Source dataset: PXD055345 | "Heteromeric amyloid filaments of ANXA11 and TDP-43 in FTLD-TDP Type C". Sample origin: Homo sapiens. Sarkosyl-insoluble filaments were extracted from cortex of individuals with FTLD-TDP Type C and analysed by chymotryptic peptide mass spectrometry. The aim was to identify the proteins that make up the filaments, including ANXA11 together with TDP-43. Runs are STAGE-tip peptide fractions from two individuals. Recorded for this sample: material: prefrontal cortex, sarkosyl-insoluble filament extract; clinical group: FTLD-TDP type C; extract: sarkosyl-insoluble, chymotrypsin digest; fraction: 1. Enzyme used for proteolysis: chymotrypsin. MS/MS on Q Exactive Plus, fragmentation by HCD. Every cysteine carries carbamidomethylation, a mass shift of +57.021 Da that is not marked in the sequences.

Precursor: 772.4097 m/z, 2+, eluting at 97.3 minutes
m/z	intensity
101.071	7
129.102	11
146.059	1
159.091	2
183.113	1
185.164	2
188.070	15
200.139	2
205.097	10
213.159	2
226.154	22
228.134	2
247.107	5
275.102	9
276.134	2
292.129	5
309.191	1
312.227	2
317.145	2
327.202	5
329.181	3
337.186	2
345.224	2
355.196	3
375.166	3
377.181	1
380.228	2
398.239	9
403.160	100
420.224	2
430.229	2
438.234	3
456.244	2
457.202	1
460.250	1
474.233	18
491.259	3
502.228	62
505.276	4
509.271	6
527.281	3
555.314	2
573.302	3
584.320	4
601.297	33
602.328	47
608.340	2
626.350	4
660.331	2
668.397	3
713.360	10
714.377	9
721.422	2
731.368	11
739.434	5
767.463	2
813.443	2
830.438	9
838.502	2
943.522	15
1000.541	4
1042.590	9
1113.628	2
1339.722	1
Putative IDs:
1. [-17.0265]-QYQVVLVEPKTAW	99%
PTMs: cyclisation to pyroglutamate on the N-terminus
Formula: C74H110N16O20
Calculated mass: 1542.8082 Da
Precursor error: -2.2 ppm
Matched intensity: 83%
Cleavages seen: 11 of 12
Source protein: 2',3'-cyclic-nucleotide 3'-phosphodiesterase (CNP, P09543)
Position in protein: 142-154
Observed mass: 1542.805 Da
Order taken from the database: Q1-Y2
Labelled peaks:
- 101.071: immonium Q
- 159.091: immonium W
- 185.164: internal VL-CO
- 200.139: internal QV-CO
- 205.097: y1
- 213.159: internal VL
- 226.154: internal PK
- 228.134: internal QV
- 247.107: a2
- 275.102: b2
- 276.134: y2
- 292.129: internal YQ
- 312.227: internal VVL
- 327.202: internal QVV
- 337.186: internal EPK-H2O
- 355.196: internal EPK
- 375.166: a3
- 377.181: y3
- 398.239: internal PKTA
- 403.160: b3
- 456.244: internal EPKT
- 474.233: a4
- 502.228: b4
- 505.276: y4
- 573.302: a5
- 584.320: b10++
- 601.297: b5
- 602.328: y5
- 713.360: y6-H2O
- 714.377: b6
- 731.368: y6
- 813.443: b7
- 830.438: y7
- 943.522: y8
- 1042.590: y9
- 1339.722: b12